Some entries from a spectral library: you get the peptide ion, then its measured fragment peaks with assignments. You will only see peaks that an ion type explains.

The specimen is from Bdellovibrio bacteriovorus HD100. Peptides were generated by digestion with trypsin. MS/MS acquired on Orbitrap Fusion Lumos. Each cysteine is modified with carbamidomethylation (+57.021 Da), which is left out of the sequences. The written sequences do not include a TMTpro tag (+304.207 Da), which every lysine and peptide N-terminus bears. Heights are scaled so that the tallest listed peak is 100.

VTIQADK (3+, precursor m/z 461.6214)
283.676	4 "y2 2+"
305.214	12 "tag ion"
374.219	10 "y4-H2O 2+"
376.287	7 "a1"
404.282	36 "b1"
451.319	49 "y1"
477.336	3 "a2"
487.319	36 "b2-H2O"
505.329	100 "b2"
566.346	36 "y2"
590.418	7 "a3"
600.403	10 "b3-H2O"
618.413	29 "b3"
637.383	33 "y3"
746.471	5 "b4"
747.425	2 "y4-H2O"
748.414	12 "y4-NH3"
765.439	3 "y4"
ID confidence: 99%

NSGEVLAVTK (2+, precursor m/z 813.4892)
305.214	40 "tag ion"
419.259	29 "b1"
451.320	78 "y1"
552.368	77 "y2"
563.312	14 "b3"
651.437	44 "y3"
692.354	62 "b4"
722.475	47 "y4"
763.429	15 "a5"
791.422	72 "b5"
804.484	20 "precursor-H2O 2+"
835.558	38 "y5"
904.505	72 "b6"
934.624	20 "y6"
975.543	100 "b7"
1074.611	64 "b8"
1175.670	20 "b9"
1207.720	18 "y9"
ID confidence: 99%

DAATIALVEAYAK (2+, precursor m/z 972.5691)
305.215	28 "tag ion"
420.242	73 "b1"
451.320	100 "y1"
463.285	9 "a2"
491.279	33 "b2"
522.357	64 "y2"
534.321	9 "a3"
562.315	49 "b3"
635.367	10 "a4"
645.348	19 "b4-H2O"
663.364	66 "b4"
685.421	48 "y3"
748.451	15 "a5"
756.455	47 "y4"
758.435	23 "b5-H2O"
776.446	65 "b5"
847.484	90 "b6"
885.505	43 "y5"
960.568	82 "b7"
984.570	34 "y6"
1059.641	32 "b8"
1060.637	41 "b8 iso1"
1097.654	20 "y7"
1098.654	26 "y7 iso1"
1168.687	33 "y8"
1169.681	35 "y8 iso1"
1188.677	32 "b9"
1189.681	37 "b9 iso1"
1259.719	16 "b10"
1281.784	8 "y9"
ID confidence: 99%

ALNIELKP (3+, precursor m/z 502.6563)
116.070	16 "y1"
200.139	1 "int. LN-CO"
215.139	3 "int. IE-CO"
228.134	2 "int. LN"
243.134	4 "int. IE"
305.214	33 "tag ion"
376.252	27 "b1"
461.341	1 "a2"
489.335	26 "b2"
530.361	1 "y2-H2O"
546.393	10 "int. LK"
548.373	17 "y2"
575.386	6 "a3"
603.378	100 "b3"
661.458	4 "y3"
675.436	10 "int. ELK"
688.469	4 "a4"
695.949	5 "b7 2+"
716.463	22 "b4"
790.500	1 "y4"
817.512	3 "a5"
828.481	4 "b5-NH3"
845.505	25 "b5"
958.591	3 "b6"
ID confidence: 99%